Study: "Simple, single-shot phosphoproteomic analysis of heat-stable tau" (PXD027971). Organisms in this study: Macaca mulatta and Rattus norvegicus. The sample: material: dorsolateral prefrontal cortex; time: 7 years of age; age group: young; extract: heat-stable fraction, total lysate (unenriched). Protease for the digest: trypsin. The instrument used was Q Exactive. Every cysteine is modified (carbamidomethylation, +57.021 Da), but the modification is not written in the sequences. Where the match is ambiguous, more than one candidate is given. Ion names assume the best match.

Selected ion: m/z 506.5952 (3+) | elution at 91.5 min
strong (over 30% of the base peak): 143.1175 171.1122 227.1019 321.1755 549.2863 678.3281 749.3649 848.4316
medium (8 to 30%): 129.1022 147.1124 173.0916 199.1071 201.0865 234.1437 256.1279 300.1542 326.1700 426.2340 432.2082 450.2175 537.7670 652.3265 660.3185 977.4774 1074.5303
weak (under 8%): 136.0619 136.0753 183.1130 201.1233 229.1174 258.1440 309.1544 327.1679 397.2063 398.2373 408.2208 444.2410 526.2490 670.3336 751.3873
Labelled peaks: 129.1022 y1-18, 143.1175 a2, 147.1124 y1, 171.1122 b2, 173.0916 AE-28 internal, 183.1130 LS-18 internal, 199.1071 PE-28 internal, 201.0865 AE internal, 201.1233 LS internal, 227.1019 PE internal, 229.1174 EV internal, 234.1437 y2, 258.1440 b3, 300.1542 EVA internal, 321.1755 y3, 326.1700 VPE internal, 327.1679 b4-18, 397.2063 PEVA internal, 426.2340 b5-18, 432.2082 y4-18, 444.2410 b5, 450.2175 y4, 526.2490 PEVAE internal, 537.7670 y10^2, 549.2863 y5, 652.3265 b7-18, 660.3185 y6-18, 670.3336 b7, 678.3281 y6, 749.3649 y7, 848.4316 y8, 977.4774 y9, 1074.5303 y10
Top hit: GLSSVPEVAEVESSK
Chance of being right: 0.99
Modified residues: none
Formula: C64H108N16O26
Share of listed intensity explained: 93%
Neutral mass: 1516.764 Da